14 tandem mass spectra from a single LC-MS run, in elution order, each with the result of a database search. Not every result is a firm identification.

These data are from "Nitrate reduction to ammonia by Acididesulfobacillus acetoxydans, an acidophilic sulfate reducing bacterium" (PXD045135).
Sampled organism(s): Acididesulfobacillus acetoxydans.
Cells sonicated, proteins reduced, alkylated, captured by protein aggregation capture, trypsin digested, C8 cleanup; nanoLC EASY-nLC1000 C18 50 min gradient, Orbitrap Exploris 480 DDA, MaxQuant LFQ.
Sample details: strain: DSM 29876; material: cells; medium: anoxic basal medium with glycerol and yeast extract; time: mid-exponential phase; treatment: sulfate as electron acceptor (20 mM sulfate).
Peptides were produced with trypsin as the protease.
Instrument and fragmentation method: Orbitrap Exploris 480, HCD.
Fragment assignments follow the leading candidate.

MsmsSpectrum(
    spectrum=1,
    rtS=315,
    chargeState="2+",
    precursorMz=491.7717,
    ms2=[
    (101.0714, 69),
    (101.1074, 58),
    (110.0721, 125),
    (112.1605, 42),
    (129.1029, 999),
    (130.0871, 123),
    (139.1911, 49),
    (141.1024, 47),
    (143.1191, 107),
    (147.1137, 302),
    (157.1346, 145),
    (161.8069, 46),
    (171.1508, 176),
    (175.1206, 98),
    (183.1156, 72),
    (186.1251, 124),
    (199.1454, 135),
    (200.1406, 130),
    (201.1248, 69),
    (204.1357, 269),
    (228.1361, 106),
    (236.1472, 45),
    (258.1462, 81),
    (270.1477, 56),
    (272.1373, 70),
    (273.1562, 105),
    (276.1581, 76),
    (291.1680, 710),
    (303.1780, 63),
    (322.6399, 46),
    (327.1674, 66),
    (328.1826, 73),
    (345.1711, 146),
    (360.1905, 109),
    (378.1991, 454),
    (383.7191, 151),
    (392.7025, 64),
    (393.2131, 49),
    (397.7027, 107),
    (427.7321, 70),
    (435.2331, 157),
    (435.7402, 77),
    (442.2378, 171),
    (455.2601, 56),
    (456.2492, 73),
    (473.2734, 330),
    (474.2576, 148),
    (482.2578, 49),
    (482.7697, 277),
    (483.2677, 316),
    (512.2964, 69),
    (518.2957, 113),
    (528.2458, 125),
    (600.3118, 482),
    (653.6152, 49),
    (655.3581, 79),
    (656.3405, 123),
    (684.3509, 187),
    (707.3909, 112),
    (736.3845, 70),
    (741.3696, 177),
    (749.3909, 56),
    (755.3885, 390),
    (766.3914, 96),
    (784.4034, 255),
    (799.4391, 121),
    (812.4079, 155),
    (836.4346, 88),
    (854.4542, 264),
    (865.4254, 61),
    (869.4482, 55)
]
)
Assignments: 101.1074 Imm-K, 110.0721 Imm-H, 129.1029 y1-H2O, 130.0871 y1-NH3, 147.1137 y1, 171.1508 a2, 199.1454 b2, 258.1462 y2-H2O, 276.1581 y2, 328.1826 b3, 392.7025 y7(2+), 442.2378 y8(2+), 482.7697 prec-H2O(2+), 483.2677 prec-NH3(2+), 518.2957 y5, 655.3581 y6, 707.3909 b7, 766.3914 y7-H2O, 784.4034 y7, 836.4346 b8
Proposed peptide: VVEHGKGEK [90%]
Error: +4.6 ppm; Backbone bonds with an ion: 6 of 8

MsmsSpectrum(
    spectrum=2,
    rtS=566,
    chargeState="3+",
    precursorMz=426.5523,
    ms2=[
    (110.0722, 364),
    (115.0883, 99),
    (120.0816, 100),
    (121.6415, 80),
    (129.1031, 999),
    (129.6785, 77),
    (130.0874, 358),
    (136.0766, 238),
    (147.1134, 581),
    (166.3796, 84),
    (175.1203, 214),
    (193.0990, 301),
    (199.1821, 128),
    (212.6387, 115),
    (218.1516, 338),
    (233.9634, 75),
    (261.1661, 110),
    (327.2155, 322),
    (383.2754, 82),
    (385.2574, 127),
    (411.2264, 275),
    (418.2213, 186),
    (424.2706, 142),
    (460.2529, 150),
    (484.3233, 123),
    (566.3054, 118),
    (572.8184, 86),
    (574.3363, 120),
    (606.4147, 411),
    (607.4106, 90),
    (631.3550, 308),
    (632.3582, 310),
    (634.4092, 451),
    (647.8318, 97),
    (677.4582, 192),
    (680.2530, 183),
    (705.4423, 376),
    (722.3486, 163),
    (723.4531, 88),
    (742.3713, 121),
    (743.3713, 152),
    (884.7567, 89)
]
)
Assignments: no ion series assigned
Proposed peptide: unassigned

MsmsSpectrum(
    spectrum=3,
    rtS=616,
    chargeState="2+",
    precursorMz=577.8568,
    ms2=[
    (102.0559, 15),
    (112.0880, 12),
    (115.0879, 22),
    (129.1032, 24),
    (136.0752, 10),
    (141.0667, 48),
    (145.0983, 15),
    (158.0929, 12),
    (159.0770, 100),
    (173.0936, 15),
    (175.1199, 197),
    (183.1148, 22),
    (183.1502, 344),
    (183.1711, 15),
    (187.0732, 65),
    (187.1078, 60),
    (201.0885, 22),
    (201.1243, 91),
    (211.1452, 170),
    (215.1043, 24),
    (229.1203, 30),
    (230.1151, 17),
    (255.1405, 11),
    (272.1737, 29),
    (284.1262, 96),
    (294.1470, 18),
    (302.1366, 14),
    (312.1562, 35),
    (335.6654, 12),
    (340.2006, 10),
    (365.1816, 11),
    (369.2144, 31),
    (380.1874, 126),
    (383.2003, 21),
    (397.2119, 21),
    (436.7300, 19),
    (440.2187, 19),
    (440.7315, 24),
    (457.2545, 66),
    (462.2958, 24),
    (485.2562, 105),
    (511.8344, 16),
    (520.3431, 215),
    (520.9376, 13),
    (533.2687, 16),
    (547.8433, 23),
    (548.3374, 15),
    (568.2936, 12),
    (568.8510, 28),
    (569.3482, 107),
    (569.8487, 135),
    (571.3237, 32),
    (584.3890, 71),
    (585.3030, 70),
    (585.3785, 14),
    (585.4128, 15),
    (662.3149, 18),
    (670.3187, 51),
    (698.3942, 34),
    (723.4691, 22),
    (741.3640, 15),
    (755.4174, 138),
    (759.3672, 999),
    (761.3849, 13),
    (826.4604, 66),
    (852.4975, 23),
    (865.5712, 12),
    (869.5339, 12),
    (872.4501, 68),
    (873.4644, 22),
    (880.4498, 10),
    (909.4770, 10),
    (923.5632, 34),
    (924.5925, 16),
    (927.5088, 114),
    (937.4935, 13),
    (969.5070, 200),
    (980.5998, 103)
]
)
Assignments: no ion series assigned
Proposed peptide: no confident match
Several fragments fit a peptide of similar m/z: GEPLPERSAEA, 2+, precursor 578.29. Ions: 187.0732 b2, 284.1262 b3, 533.2687 y5, 662.3149 y6, 759.3672 y7, 872.4501 y8

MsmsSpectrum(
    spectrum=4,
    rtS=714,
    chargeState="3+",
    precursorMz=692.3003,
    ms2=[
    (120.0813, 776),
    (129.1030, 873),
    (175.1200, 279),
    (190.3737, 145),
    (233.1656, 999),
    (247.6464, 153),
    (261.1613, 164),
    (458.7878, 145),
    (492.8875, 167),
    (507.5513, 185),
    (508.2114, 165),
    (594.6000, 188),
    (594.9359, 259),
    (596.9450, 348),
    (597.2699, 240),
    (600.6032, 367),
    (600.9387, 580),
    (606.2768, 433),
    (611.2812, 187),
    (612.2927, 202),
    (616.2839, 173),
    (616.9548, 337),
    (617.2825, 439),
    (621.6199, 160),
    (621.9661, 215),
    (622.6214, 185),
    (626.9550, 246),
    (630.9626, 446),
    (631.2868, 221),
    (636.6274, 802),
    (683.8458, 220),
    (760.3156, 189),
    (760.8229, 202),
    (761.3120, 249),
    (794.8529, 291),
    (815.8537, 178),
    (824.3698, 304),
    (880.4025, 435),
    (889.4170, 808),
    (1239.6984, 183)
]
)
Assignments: no ion series assigned
Proposed peptide: unassigned

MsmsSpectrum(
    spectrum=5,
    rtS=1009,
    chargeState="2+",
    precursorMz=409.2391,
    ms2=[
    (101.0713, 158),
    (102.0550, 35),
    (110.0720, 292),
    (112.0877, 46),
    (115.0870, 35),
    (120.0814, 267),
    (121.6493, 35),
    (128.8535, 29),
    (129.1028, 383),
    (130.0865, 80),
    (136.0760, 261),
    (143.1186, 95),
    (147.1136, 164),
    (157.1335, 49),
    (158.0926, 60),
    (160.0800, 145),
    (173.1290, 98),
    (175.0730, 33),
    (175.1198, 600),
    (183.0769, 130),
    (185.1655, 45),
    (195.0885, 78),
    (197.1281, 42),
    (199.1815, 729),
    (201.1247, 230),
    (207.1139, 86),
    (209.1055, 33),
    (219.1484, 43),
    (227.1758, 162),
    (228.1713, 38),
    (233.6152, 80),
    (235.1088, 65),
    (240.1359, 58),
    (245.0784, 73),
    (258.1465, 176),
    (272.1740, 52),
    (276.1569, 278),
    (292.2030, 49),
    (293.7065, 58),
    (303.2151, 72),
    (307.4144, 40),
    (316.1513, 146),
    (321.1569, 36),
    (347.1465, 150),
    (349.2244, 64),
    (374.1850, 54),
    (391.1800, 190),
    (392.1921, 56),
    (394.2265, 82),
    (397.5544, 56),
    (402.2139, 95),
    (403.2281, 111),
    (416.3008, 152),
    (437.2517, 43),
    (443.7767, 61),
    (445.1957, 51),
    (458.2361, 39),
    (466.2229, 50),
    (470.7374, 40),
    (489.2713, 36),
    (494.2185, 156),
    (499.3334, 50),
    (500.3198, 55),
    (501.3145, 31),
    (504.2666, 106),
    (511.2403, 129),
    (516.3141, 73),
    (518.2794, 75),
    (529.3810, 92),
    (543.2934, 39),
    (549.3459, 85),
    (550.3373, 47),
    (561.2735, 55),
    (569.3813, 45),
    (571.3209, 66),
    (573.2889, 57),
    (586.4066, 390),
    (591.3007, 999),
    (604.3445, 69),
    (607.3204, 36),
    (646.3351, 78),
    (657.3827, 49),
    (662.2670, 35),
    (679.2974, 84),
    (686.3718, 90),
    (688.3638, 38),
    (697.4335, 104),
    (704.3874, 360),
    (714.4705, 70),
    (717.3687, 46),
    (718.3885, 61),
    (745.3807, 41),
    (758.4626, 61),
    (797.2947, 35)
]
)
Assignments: 102.0550 Imm-E, 129.1028 y1-H2O, 130.0865 y1-NH3, 147.1136 y1, 199.1815 a2, 227.1758 b2, 258.1465 y2-H2O, 276.1569 y2, 316.1513 internal SLD, 391.1800 y3, 445.1957 internal SLDE, 504.2666 y4, 573.2889 y5-H2O, 591.3007 y5, 686.3718 y6-H2O, 704.3874 y6
Proposed peptide: LLSLDEK [98%]
Error: +5.3 ppm; Backbone bonds with an ion: 6 of 6

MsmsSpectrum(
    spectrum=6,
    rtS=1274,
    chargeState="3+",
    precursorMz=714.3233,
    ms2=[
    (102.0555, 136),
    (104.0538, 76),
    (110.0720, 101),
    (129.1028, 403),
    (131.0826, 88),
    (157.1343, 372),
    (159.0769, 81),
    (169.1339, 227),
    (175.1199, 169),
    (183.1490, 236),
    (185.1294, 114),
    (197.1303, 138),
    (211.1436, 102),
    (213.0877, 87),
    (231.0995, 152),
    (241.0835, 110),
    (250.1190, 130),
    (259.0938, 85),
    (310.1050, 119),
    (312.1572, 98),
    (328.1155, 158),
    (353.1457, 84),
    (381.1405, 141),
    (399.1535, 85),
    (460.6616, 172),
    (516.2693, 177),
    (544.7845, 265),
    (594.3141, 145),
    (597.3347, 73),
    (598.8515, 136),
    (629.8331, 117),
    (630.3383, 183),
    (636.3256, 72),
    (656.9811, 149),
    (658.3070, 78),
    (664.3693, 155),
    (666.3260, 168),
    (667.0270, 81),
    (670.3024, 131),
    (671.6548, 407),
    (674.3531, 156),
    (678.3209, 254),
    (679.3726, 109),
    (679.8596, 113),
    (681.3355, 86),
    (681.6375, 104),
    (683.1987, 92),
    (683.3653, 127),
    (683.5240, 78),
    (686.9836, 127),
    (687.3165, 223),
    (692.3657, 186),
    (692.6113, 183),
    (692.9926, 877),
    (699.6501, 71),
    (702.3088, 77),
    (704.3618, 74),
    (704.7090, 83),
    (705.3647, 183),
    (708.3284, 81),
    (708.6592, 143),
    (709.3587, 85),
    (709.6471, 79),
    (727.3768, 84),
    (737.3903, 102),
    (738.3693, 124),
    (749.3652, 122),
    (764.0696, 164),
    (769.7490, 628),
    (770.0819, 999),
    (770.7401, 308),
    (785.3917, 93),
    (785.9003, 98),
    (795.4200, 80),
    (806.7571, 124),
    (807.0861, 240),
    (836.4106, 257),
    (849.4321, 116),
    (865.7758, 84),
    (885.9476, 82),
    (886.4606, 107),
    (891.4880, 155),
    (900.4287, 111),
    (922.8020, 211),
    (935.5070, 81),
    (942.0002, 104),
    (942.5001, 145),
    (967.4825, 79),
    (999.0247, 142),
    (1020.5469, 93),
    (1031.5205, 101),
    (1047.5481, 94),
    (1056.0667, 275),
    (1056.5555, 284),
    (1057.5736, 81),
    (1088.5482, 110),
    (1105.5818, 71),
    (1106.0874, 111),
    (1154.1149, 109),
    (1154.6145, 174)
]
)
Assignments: no ion series assigned
Proposed peptide: none found

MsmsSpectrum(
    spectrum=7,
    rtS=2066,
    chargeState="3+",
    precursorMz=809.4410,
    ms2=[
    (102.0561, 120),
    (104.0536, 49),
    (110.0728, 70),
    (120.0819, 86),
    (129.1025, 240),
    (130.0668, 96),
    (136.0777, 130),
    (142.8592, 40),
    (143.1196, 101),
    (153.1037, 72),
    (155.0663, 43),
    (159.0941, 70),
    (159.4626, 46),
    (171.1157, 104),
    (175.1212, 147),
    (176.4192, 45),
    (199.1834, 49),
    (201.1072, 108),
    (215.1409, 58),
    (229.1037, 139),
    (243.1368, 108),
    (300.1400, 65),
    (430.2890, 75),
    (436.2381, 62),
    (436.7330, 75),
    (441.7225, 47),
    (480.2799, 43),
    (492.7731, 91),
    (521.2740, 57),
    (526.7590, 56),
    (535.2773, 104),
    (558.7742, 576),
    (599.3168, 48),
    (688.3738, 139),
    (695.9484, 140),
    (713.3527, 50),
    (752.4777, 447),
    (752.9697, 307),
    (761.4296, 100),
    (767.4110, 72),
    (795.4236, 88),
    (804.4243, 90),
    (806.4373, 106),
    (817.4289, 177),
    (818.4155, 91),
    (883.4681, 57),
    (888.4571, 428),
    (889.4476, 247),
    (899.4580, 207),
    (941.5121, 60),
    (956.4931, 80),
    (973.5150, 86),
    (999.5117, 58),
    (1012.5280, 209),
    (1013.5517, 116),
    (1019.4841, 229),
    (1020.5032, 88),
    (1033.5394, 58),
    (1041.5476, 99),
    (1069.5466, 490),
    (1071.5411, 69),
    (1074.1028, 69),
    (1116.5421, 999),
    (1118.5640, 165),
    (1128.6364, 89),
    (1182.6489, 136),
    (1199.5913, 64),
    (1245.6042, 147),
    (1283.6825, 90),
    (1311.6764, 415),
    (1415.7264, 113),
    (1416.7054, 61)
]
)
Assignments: no ion series assigned
Proposed peptide: unidentified
Several fragments fit a peptide of similar m/z: IEARENWLGLEPMAEEEALAR, 3+, precursor 809.74. Ions: 599.3168 b5, 713.3527 b6, 1012.5280 b8, 1019.4841 y9, 1069.5466 b9, 1116.5421 y10, 1311.6764 b11

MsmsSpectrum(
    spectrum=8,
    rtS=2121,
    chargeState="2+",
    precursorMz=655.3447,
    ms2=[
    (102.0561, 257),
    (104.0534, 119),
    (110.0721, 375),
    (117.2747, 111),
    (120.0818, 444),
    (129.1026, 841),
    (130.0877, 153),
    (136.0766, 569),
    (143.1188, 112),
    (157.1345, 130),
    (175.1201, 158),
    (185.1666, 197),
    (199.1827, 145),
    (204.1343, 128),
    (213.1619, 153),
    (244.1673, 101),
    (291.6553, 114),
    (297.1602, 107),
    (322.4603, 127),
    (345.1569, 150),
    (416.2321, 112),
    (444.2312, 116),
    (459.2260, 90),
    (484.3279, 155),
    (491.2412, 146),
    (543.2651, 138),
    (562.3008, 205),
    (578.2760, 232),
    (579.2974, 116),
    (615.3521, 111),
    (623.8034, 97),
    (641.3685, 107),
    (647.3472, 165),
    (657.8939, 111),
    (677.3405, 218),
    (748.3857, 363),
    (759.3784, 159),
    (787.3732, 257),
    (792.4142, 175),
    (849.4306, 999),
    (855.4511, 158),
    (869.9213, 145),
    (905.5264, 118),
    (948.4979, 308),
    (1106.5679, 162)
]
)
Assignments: no ion series assigned
Proposed peptide: no reliable match

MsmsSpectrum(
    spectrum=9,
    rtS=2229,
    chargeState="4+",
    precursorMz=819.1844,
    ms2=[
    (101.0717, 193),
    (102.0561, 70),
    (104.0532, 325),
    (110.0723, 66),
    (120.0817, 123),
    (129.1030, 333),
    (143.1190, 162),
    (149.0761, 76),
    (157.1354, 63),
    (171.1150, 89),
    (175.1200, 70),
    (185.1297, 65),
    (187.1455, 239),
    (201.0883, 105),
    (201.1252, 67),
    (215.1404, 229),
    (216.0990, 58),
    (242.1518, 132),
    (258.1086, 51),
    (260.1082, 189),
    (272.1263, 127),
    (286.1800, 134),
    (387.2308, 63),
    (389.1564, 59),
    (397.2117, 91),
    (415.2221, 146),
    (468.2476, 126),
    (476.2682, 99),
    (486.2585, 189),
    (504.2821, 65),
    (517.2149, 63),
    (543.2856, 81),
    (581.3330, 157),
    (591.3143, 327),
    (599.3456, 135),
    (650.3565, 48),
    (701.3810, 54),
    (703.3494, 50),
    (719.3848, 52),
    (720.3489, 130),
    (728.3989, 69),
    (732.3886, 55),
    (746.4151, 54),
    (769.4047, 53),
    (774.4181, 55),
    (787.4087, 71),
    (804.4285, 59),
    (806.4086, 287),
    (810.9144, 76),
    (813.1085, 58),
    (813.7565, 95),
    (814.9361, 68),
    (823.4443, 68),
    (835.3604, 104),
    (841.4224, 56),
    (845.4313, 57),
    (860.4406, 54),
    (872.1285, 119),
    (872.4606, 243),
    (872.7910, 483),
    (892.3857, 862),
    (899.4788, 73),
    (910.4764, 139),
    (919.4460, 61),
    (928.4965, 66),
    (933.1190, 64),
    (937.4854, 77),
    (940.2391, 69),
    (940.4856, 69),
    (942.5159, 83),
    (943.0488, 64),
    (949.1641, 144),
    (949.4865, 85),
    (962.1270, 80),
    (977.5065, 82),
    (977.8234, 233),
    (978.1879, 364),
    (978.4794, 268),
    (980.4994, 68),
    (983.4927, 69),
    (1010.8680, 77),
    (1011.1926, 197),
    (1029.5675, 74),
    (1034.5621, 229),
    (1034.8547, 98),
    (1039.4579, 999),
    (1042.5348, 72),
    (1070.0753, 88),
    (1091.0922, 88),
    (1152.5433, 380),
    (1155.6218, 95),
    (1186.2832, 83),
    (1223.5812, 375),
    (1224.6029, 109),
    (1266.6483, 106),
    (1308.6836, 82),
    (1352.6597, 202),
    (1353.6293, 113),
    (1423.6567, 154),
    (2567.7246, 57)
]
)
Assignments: no ion series assigned
Proposed peptide: no peptide assigned
Several fragments fit a peptide of similar m/z: TLAEALFGDEDAMVR, 2+, precursor 819.39. Ions: 175.1200 y1, 215.1404 b2, 415.2221 b4, 476.2682 y4, 486.2585 b5, 835.3604 y7, 892.3857 y8, 1039.4579 y9, 1423.6567 y13

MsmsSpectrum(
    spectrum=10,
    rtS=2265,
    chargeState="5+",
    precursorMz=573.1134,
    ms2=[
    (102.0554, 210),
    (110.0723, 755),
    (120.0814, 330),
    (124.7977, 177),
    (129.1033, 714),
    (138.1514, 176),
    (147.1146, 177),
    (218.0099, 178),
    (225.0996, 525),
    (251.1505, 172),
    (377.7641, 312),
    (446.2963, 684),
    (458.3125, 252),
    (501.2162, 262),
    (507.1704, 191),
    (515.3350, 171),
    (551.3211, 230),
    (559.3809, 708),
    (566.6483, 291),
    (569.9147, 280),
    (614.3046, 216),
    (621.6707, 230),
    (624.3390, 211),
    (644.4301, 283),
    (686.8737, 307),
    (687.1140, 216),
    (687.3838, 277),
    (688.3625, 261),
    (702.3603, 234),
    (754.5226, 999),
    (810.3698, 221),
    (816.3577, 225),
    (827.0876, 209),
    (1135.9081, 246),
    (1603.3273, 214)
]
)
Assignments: no ion series assigned
Proposed peptide: unknown

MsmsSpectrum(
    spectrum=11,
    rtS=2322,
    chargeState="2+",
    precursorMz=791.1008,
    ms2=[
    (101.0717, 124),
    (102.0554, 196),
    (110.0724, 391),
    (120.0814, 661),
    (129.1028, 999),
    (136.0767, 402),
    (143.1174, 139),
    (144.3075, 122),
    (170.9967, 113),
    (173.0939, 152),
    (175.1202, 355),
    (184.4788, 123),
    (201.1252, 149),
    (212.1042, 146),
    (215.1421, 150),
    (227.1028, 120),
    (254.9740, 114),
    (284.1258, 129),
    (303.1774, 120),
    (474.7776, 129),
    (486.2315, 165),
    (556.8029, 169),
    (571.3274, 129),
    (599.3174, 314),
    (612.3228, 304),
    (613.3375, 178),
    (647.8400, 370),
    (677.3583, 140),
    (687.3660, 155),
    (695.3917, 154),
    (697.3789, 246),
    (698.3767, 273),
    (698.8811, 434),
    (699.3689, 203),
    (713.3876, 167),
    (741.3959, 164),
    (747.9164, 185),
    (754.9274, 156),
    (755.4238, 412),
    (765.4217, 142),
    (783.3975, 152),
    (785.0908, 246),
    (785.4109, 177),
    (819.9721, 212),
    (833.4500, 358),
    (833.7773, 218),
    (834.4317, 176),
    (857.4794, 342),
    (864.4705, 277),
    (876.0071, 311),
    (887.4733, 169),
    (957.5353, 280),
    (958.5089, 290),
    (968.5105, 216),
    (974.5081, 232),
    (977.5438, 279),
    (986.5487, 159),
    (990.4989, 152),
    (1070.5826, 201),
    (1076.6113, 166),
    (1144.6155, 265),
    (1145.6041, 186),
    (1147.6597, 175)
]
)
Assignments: no ion series assigned
Proposed peptide: none found

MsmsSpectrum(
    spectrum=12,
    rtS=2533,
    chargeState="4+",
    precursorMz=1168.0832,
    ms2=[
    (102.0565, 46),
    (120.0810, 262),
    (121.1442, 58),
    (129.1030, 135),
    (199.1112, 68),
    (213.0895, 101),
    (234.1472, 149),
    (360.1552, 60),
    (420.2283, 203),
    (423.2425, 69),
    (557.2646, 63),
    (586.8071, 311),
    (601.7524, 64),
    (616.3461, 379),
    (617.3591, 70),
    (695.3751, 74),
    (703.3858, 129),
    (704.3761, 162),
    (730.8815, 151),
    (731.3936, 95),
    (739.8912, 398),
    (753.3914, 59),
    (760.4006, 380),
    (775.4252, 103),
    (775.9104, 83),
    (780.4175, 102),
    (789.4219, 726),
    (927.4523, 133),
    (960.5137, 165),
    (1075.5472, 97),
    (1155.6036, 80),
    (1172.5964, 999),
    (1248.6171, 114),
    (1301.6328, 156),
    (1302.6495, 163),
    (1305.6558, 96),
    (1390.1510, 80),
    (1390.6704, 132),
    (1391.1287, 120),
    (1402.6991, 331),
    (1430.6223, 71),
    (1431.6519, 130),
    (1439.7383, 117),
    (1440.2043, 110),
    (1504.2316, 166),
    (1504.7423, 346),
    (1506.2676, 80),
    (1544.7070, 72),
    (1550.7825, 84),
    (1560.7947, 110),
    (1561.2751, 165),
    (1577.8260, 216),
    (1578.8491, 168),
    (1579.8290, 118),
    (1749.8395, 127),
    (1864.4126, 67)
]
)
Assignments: no ion series assigned
Proposed peptide: no peptide assigned

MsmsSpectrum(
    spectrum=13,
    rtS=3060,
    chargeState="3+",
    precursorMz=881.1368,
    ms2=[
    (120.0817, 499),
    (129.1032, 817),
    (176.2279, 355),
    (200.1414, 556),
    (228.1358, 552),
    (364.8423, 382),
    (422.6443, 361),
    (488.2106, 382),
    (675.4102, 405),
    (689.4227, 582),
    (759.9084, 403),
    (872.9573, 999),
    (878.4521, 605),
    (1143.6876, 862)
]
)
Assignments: no ion series assigned
Proposed peptide: unknown

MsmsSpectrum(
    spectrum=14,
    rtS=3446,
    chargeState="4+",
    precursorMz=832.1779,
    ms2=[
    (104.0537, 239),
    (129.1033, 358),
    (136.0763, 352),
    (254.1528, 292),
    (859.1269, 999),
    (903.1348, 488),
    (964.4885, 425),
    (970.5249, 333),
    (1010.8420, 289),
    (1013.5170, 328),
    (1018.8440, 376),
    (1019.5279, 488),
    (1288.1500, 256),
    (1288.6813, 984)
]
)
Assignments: no ion series assigned
Proposed peptide: no peptide assigned